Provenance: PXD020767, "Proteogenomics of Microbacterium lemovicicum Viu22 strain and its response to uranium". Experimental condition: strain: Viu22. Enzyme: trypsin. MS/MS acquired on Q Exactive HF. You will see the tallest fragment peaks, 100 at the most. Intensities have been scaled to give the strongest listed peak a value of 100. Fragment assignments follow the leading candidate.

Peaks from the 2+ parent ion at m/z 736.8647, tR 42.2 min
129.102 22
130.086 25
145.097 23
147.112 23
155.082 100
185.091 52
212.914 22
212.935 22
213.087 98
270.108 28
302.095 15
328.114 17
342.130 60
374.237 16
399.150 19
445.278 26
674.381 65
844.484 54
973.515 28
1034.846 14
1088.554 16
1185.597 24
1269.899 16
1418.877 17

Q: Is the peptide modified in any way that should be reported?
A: None to report.

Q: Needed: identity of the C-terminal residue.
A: It is lysine (K).

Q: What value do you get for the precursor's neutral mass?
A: It comes to 1471.715 Da, via (m/z − 1.00728) × 2.

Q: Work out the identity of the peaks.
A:
147.112,y1
374.237,y3
445.278,y4
674.381,y6
844.484,y8
973.515,y9
1088.554,y10
1185.597,y11
129.102,y1-H2O
130.086,y1-NH3
155.082,b2-H2O
270.108,b3-H2O
145.097,a2
185.091,internal-DP-CO
213.087,internal-DP
302.095,internal-DEG
328.114,internal-DPD
342.130,internal-PDE
399.150,internal-PDEG

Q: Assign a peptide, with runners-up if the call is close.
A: ATDPDEGLTQANIK (confidence 99%)